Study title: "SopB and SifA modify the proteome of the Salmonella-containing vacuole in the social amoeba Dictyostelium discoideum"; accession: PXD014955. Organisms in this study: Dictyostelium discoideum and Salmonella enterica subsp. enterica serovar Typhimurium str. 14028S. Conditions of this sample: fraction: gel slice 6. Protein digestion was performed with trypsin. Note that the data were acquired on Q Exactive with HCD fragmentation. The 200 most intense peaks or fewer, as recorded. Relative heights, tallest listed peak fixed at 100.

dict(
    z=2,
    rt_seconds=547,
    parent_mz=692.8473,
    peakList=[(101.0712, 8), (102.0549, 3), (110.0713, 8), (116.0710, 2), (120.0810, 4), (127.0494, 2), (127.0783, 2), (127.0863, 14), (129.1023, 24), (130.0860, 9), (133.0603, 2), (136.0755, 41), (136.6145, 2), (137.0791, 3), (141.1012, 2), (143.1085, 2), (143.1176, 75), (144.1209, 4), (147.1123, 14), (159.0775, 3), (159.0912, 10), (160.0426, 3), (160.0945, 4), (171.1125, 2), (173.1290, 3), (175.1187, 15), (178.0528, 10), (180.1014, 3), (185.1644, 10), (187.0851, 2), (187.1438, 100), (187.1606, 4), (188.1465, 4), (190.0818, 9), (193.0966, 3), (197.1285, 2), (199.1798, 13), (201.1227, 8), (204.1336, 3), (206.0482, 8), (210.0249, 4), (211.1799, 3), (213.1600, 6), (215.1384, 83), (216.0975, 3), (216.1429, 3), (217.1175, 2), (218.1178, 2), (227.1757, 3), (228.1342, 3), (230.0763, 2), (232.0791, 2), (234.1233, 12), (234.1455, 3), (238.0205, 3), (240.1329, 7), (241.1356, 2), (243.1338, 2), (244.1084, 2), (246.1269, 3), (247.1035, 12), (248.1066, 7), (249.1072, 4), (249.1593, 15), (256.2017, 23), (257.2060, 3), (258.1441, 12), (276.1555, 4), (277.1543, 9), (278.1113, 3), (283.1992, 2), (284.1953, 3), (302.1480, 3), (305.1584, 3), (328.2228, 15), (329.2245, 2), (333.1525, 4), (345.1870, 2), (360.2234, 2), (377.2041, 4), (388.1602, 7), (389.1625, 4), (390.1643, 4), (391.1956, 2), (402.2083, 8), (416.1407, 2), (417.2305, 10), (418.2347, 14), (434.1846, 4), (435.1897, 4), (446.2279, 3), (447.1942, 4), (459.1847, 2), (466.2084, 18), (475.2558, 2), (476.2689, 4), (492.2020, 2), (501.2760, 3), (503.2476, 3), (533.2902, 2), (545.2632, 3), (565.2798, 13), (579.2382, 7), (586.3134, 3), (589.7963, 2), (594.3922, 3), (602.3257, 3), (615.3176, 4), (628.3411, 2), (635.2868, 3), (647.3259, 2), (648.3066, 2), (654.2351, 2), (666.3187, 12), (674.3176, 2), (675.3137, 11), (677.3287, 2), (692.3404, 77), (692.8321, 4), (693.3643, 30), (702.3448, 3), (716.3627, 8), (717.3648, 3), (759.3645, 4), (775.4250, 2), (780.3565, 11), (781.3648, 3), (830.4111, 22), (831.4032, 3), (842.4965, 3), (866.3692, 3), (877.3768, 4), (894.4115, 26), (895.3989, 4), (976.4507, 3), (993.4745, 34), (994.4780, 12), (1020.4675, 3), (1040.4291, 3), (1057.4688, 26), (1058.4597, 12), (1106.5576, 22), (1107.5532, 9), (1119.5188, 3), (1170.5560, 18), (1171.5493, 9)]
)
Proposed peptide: TIIYNNTVGSM(+15.99)R
Confidence: confident, 99%
Mods: oxidation on M11
Matched intensity: 45%
Bond coverage: 8 of 11
Protein: Guanine nucleotide-binding protein alpha-1 subunit (gpaA, P16894)
Protein positions: 74-85
Organism: Dictyostelium discoideum
Measured neutral mass: 1383.680 Da
Residues the ladder does not order: T1-I2, G9-M11
Explained peaks:
136.0755: Y immonium
137.0791: Y immonium iso1
175.1187: y1
187.1438: a2
188.1465: a2 iso1
197.1285: b2-H2O
215.1384: b2
216.1429: b2 iso1
240.1329: int TVG-H2O
241.1356: int TVG-H2O iso1
258.1441: int TVG
328.2228: b3
329.2245: b3 iso1
345.1870: y3-CH4SO
391.1956: int IYN
402.2083: y4-CH4SO
466.2084: y4
501.2760: y5-CH4SO
565.2798: y5
602.3257: y6-CH4SO
648.3066: y6-H2O
666.3187: y6
702.3448: b6-NH3
716.3627: y7-CH4SO
717.3648: y7-CH4SO iso1
780.3565: y7
781.3648: y7 iso1
830.4111: y8-CH4SO
877.3768: y8-NH3
894.4115: y8
993.4745: y9-CH4SO
994.4780: y9-CH4SO iso1
1040.4291: y9-NH3
1057.4688: y9
1106.5576: y10-CH4SO
1107.5532: y10-CH4SO iso1
1170.5560: y10
1171.5493: y10 iso1